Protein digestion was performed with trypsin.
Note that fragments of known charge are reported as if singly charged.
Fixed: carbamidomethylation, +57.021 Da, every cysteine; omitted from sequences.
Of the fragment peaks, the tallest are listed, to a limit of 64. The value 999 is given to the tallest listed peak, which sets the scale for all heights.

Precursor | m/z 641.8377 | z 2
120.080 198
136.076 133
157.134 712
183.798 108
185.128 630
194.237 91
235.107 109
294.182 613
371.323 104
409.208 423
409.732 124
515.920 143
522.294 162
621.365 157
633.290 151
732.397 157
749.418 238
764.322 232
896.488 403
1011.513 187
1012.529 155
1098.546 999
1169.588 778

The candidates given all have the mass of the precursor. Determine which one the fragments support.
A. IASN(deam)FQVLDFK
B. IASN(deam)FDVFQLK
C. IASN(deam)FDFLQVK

The answer is A, IASN(deam)FQVLDFK.

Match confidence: almost certain
What each peak is: [(120.080, "imm(F)"), (157.134, "a2"), (185.128, "b2"), (294.182, "y2"), (409.208, "y3"), (522.294, "y4"), (621.365, "y5"), (732.397, "y6-NH3"), (749.418, "y6"), (896.488, "y7"), (1011.513, "y8"), (1098.546, "y9"), (1169.588, "y10")]